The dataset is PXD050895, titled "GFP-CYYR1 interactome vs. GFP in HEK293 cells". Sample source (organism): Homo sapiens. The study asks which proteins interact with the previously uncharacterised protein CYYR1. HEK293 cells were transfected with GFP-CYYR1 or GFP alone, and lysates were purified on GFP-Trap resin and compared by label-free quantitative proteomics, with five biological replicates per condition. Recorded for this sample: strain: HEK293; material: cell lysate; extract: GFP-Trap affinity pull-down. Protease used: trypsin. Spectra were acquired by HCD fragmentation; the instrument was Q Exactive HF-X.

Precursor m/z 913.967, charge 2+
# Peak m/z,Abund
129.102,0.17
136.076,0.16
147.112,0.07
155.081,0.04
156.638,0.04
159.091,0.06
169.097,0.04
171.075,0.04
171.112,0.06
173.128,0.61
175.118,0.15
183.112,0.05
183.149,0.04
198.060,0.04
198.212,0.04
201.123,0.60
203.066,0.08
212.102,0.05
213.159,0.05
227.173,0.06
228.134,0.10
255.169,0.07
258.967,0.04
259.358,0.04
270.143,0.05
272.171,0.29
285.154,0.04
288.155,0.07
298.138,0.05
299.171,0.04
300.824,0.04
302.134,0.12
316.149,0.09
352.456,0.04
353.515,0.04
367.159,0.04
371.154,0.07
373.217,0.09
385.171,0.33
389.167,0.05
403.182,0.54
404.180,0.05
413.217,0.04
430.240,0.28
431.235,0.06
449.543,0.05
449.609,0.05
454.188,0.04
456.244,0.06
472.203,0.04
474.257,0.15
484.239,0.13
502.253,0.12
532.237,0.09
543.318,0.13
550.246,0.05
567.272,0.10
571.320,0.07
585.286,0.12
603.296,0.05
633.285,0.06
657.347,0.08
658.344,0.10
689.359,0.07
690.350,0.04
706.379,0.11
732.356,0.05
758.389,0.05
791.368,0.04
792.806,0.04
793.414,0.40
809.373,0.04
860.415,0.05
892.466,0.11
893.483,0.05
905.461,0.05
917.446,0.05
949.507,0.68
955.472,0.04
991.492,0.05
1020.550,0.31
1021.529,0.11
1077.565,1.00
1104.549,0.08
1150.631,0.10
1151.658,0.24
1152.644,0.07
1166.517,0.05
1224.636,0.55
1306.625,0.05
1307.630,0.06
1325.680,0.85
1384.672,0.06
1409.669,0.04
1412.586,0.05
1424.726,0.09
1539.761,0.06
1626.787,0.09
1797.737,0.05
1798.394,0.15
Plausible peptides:
1) SISDVTFGAGVSYIGTPR, confident, 99%
Modifications: none
Elemental formula: C81H127N21O27
Monoisotopic mass: 1825.9210 Da
Intensity explained: 70%
Bond coverage: 15 of 17
Protein match: Condensin-2 complex subunit D3 (NCAPD3, P42695)
Residues: 1419-1436
Protein's organism: Homo sapiens
Precursor neutral mass: 1825.919 Da
Order taken from the database: S1-I2, G10-V11
Peak identities:
136.076 → imm Y
171.112 → int(IG)
173.128 → a2
175.118 → y1
183.112 → b2-H2O
201.123 → b2
203.066 → int(SD)
228.134 → int(AGV)
270.143 → b3-H2O
272.171 → y2
285.154 → int(GAGV)
288.155 → b3
298.138 → int(ISD-H2O)
302.134 → int(SDV)
316.149 → int(ISD)
373.217 → y3
385.171 → b4-H2O
403.182 → b4
413.217 → y4-NH3
430.240 → y4
474.257 → a5
484.239 → b5-H2O
502.253 → b5
543.318 → y5
585.286 → b6-H2O
603.296 → b6
689.359 → y6-NH3
706.379 → y6
732.356 → b7-H2O
793.414 → y7
860.415 → b9-H2O
905.461 → prec-NH3²⁺
917.446 → b10-H2O
949.507 → y9
1020.550 → y10
1077.565 → y11
1224.636 → y12
1325.680 → y13
1539.761 → y15
1626.787 → y16